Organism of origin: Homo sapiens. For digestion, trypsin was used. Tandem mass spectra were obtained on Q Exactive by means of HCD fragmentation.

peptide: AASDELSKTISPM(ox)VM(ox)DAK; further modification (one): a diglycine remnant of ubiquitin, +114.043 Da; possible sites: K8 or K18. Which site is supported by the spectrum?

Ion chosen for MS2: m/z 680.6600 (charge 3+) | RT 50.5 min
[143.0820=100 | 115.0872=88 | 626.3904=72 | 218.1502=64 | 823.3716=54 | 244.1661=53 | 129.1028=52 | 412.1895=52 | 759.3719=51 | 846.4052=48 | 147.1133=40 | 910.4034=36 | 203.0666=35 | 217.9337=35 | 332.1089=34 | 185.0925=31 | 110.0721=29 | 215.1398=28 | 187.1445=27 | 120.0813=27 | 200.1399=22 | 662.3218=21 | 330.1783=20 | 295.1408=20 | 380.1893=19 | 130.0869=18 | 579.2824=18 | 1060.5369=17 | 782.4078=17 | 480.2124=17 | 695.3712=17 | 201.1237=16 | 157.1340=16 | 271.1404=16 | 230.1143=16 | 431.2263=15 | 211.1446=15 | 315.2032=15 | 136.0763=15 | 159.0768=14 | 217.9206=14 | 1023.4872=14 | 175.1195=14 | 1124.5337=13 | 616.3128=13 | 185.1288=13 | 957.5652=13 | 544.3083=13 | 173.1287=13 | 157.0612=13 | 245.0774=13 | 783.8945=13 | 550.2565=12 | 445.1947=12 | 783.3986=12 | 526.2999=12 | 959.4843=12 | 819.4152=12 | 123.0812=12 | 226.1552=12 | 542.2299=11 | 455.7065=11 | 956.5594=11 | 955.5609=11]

Placement on K8 fits y2 at 218.1502, y7(2+) at 412.1895 and y7 at 823.3716; placement on K18 does not. K8 is the site: AASDELSK(gg)TISPM(ox)VM(ox)DAK.

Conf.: very strong
Marked peaks:
ion	m/z
b2	143.0820
a2	115.0872
y2	218.1502
y7	823.3716
y1-H2O	129.1028
y7(2+)	412.1895
y7-CH4SO	759.3719
y8-CH4SO	846.4052
y1	147.1133
y8	910.4034
internal SDE	332.1089
y2-H2O	200.1399
y6-CH4SO	662.3218
y7-CH4SO(2+)	380.1893
y1-NH3	130.0869
y5	579.2824
y10-CH4SO	1060.5369
y4	480.2124
y2-NH3	201.1237
b3	230.1143
internal SK(gg)T	431.2263
y9	1023.4872
y10	1124.5337
internal LSK(gg)T	544.3083
y13(2+)	783.8945
internal SDEL	445.1947
y9-CH4SO	959.4843
y8(2+)	455.7065